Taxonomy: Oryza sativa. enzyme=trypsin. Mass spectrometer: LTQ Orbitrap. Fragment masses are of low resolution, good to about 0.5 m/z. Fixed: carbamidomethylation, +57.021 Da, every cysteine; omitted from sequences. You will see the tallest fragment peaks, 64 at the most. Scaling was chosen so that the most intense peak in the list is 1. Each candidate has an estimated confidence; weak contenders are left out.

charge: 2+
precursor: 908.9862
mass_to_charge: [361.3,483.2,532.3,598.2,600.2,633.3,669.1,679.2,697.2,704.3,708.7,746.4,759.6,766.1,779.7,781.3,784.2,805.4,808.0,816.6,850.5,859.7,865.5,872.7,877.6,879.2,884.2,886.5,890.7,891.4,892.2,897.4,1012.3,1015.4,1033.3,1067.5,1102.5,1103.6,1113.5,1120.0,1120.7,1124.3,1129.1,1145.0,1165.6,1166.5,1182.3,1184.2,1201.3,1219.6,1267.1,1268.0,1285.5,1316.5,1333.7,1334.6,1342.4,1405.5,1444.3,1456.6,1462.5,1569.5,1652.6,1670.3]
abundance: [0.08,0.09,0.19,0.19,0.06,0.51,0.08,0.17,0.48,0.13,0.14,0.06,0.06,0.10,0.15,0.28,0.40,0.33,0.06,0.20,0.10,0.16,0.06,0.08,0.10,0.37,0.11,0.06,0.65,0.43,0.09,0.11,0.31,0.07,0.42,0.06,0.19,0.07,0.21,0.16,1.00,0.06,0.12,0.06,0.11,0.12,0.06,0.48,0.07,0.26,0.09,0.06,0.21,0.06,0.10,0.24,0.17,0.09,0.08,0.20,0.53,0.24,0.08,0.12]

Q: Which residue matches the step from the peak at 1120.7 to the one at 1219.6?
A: Between the peaks lies a gap of 98.9, matching valine (V), for which the residue mass is 99.1.

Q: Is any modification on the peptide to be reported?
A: Modifications to report: none.

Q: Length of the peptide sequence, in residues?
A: 19 residues in total.

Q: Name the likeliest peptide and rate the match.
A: ALAVGADVSLDTATGNLTK, 99%

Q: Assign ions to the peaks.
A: y3 at 361.3; y5 at 532.3; y6 at 633.3; y7 at 704.3; y8 at 805.4; y10 at 1033.3; y11 at 1120.7; y12 at 1219.6; y13 at 1334.6; y14 at 1405.5; y15 at 1462.5; y16++ at 781.3; b6 at 483.2; b7 at 598.2; b8 at 697.2; b9 at 784.2; b10 at 897.4; b11 at 1012.3; b12 at 1113.5; b13 at 1184.2; b14 at 1285.5; b15 at 1342.4; b16 at 1456.6; b17 at 1569.5; y10-H2O at 1015.4; y11-H2O at 1102.5; y13-H2O at 1316.5; b8-H2O at 679.2; b9-H2O at 766.1; b10-H2O at 879.2; b13-H2O at 1166.5; b18-H2O at 1652.6; a8 at 669.1

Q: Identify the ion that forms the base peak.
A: m/z: 1120.7 | Ion: y11 | Description: the last 11 residues (SLDTATGNLTK), charge 1+

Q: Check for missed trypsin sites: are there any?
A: Zero missed sites.

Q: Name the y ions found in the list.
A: y3, y5, y6, y7, y8, y10, y11, y12, y13, y14, y15 and y16.